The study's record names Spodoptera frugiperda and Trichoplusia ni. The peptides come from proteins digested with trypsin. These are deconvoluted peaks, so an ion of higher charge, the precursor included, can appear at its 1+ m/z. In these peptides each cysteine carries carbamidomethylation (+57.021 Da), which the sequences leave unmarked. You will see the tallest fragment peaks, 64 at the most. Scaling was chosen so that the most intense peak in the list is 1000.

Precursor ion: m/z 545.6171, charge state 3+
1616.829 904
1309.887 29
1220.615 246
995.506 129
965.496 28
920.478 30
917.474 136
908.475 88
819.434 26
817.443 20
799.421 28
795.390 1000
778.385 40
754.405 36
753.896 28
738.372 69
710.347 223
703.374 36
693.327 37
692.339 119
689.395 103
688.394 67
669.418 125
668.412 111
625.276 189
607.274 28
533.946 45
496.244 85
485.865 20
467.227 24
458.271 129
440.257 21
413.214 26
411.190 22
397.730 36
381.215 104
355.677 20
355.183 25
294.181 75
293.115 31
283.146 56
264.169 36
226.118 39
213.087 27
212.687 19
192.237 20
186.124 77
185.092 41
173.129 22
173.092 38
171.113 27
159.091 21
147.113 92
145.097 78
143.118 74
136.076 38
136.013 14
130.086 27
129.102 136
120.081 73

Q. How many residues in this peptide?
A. 15 residues.

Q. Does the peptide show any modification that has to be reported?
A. Modifications to report: none.

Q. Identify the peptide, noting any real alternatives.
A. QTGKPQSIGLEDSFK
Confidence in the match: secure, 99%
Runners-up: n/a

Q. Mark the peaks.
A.
ion	m/z
y_1	147.113
y_2	294.181
y_3	381.215
y_4	496.244
y_5	625.276
y_6	738.372
y_7	795.390
y_8	908.475
y_9	995.506
y_11	1220.615
y_13^2	703.374
y_14^2	753.896
y_1-H2O	129.102
y_1-NH3	130.086
y_5-H2O	607.274
b_2-NH3	213.087
b_7-NH3	710.347
b_7-H2O^2	355.183
b_7-NH3^2	355.677
internal IG-CO	143.118
internal IG	171.113
internal GK	186.124
internal PQ	226.118
imm. F	120.081

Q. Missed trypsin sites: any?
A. Count: 0.

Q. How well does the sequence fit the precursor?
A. With a calculated m/z of 545.6177, the error comes to -1.0 ppm.